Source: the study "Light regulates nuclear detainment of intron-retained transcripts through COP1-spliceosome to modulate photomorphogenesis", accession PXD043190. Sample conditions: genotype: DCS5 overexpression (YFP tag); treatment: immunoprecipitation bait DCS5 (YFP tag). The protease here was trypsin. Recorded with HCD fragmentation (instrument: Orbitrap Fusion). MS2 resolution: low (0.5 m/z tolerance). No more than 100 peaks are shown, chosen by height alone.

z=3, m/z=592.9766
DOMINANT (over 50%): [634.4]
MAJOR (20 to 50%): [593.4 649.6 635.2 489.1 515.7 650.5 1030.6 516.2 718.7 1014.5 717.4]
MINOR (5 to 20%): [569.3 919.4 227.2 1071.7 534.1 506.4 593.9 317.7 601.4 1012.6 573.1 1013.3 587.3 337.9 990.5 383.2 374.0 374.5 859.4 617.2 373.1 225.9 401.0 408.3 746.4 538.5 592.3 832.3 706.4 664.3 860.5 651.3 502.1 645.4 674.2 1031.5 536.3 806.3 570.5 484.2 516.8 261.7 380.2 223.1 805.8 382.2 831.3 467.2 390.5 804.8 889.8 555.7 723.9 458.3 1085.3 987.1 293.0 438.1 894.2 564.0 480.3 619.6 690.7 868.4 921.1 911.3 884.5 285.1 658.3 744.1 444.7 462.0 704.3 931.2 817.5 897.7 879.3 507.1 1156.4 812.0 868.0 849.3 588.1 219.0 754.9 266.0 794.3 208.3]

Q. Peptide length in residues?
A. Residues: 15.

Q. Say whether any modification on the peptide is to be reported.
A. No, none to report.

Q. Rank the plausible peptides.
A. DKEYLPLNGLPEFNK, secure

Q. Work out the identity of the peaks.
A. 408.3 y3 +FNK, 634.4 y5 +PE, 373.1 b3 +DKE, 536.3 b4 +Y, 649.6 b5 +L, 746.4 b6 +P, 859.4 b7 +L, 1030.6 b9 +NG, 227.2 b2-NH3, 516.2 y9++ or b9++, 587.3 parent-H2O+++, 635.2 y5 isotope

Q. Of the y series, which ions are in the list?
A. y3 and y5.